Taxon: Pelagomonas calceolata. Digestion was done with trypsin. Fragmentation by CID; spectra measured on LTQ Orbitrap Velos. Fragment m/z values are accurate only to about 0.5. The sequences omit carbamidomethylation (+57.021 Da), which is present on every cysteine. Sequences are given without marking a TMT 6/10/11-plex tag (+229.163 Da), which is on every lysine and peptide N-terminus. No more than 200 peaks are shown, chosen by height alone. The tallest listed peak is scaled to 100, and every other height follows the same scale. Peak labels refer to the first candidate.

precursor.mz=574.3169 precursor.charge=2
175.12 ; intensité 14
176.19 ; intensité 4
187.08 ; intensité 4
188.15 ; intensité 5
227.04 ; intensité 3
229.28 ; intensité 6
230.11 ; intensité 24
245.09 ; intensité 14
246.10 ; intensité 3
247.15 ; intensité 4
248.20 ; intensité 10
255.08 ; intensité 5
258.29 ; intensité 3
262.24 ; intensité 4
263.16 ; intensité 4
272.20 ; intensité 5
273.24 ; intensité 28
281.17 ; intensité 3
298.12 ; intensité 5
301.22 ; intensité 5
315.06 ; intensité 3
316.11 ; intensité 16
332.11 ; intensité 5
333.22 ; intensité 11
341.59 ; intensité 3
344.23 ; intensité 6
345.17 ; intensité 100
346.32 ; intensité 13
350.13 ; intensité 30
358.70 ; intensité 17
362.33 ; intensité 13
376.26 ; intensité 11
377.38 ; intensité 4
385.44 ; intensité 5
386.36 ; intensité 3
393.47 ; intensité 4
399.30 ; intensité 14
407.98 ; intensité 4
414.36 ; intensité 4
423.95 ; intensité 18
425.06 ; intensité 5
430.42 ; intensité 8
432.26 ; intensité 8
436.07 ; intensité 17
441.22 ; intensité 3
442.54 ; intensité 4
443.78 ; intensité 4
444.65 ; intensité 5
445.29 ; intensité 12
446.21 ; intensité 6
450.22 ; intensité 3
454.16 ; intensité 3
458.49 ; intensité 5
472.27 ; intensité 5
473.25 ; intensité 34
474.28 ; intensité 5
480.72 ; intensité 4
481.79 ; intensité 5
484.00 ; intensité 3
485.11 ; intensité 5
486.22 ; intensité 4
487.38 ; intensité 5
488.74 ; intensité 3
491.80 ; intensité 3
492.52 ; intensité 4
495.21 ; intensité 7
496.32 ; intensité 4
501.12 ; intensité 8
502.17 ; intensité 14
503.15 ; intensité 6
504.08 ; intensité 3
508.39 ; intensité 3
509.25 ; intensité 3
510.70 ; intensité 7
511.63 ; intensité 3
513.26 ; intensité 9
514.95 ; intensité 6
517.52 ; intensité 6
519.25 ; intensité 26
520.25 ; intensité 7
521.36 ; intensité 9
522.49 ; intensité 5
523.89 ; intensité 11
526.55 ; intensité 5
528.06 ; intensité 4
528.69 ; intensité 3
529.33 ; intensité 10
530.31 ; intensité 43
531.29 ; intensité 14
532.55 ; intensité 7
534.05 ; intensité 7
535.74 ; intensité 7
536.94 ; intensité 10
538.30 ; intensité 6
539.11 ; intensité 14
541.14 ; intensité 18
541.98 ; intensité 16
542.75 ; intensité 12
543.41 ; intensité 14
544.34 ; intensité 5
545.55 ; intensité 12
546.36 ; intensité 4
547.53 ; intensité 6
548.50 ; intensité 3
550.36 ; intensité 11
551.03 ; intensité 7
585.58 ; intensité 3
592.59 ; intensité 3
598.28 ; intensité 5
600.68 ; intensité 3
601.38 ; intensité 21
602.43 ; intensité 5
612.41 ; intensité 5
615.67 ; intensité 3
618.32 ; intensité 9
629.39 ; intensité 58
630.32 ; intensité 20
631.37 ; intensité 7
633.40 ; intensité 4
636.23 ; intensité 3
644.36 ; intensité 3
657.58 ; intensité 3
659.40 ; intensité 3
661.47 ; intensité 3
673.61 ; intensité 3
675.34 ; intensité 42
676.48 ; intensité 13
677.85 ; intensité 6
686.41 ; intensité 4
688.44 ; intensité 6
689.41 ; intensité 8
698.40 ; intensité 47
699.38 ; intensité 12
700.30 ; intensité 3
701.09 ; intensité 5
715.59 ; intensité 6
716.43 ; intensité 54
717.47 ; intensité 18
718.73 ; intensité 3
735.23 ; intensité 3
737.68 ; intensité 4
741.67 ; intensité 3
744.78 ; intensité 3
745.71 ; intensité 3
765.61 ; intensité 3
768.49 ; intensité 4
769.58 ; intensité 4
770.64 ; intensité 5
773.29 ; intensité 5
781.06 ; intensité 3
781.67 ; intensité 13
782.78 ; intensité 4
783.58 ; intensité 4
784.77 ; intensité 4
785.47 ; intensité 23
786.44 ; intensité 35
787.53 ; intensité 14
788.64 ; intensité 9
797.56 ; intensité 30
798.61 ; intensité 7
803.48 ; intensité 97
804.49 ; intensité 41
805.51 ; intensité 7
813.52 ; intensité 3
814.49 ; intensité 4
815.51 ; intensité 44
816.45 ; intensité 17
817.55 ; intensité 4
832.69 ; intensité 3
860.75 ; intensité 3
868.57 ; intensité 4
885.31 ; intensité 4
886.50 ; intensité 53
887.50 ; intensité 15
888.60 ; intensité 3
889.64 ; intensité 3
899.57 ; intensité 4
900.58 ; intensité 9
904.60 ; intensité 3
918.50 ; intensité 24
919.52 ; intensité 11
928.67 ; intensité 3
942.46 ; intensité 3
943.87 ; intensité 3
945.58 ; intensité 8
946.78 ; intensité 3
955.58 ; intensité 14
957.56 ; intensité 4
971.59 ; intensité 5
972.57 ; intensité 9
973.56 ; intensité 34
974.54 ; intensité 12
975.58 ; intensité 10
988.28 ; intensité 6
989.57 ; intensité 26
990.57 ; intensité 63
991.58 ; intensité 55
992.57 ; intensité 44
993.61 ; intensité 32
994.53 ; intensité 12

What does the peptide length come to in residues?
9 amino acid residues.

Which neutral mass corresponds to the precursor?
The expression (m/z − 1.00728) × 2 evaluates to 1146.619 Da.

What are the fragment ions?
175.12 -> y1; 262.24 -> y2; 333.22 -> y3; 345.17 -> b1; 432.26 -> y4; 445.29 -> a2; 473.25 -> b2; 474.28 -> b2 isotope; 513.26 -> b3-NH3; 519.25 -> y5; 520.25 -> y5 isotope; 530.31 -> b3; 531.29 -> b3 isotope; 601.38 -> y6-NH3 or a4; 618.32 -> y6; 629.39 -> b4; 630.32 -> b4 isotope; 675.34 -> y7; 676.48 -> y7 isotope; 698.40 -> b5-H2O; 716.43 -> b5; 717.47 -> b5 isotope; 785.47 -> y8-H2O; 803.48 -> y8; 804.49 -> y8 isotope; 815.51 -> b6; 816.45 -> b6 isotope; 886.50 -> b7; 887.50 -> b7 isotope; 955.58 -> b8-H2O; 973.56 -> b8; 974.54 -> b8 isotope

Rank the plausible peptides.
DQGVSVASR, 0.99